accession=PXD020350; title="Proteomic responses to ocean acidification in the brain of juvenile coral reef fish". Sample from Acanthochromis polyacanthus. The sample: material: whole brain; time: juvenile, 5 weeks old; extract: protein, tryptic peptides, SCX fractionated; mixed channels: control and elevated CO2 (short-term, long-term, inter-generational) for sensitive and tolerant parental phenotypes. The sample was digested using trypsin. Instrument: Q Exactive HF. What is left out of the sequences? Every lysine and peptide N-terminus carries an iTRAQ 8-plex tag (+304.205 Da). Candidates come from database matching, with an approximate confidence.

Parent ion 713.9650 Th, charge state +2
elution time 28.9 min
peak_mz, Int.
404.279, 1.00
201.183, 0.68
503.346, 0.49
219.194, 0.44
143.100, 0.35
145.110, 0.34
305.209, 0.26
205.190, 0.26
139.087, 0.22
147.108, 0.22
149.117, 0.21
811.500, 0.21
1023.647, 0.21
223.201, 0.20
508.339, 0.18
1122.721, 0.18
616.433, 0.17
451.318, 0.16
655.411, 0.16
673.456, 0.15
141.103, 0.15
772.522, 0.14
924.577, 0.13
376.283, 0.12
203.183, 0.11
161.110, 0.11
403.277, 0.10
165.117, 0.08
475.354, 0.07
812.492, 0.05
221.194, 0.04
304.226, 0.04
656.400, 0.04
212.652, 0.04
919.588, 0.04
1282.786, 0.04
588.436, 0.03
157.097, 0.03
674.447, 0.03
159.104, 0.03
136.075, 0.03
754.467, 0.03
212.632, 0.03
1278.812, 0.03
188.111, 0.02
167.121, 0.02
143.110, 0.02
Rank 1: VVIGVFGK
Match confidence: very high
Modified residues: only the fixed ones | Precursor mass error: -1.0 ppm | Intensity explained: 43% | Protein match: Peptidyl-prolyl cis-trans isomerase (A0A3Q1EUS0)
Fragment annotation: 157.097 int. GV, 376.283 a1, 404.279 b1, 451.318 y1, 475.354 a2, 503.346 b2, 508.339 y2, 588.436 a3, 616.433 b3, 655.411 y3, 673.456 b4, 754.467 y4, 772.522 b5, 811.500 y5, 919.588 b6, 924.577 y6, 1023.647 y7